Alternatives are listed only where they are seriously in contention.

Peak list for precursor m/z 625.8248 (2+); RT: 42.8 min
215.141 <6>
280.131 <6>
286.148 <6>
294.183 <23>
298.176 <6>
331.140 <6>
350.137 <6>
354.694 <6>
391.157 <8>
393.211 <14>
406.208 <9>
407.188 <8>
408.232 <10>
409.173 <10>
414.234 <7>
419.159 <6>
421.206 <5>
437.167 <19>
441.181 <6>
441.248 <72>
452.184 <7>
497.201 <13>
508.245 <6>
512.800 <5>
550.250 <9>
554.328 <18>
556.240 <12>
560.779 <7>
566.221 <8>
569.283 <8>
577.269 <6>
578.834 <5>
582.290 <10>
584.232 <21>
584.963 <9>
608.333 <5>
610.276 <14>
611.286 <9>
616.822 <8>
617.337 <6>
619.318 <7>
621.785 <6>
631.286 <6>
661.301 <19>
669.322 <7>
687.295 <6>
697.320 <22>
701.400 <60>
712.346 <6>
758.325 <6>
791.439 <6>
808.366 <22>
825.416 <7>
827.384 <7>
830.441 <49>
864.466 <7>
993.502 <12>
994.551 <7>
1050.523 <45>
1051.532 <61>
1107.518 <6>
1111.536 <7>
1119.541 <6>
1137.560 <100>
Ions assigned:
294.183,y2+ +FK
441.248,y3+ +F
554.328,y4+ +I
701.400,y5+ +F
830.441,y6+ +E
993.502,y7+ +Y
1050.523,y8+ +G
1137.560,y9+ +S
569.283,y9++
421.206,b4+
550.250,b5+ +E
697.320,b6+ +F
1119.541,y9-H2O+
393.211,a4+
669.322,a6+
616.822,precursor-H2O++
437.167,int SGYE
497.201,int GYEF
Likeliest peptide: ISGYEFIFFK
Conf.: firm, 99%
Close rivals: n/a
Precursor mass error: -2.6 ppm
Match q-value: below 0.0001
Stretches of unproven order: F9-K10

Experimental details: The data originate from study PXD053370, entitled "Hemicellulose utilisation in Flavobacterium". Organism of origin: Flavobacterium sp. F52. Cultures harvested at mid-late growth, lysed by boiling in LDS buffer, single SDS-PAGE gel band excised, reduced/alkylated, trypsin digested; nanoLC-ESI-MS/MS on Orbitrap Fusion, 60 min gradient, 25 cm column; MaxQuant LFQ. The sample: strain: DSM2064 (UW101); material: whole cells; medium: minimal A medium with xyloglucan. Enzyme: trypsin. Measured on Orbitrap Fusion.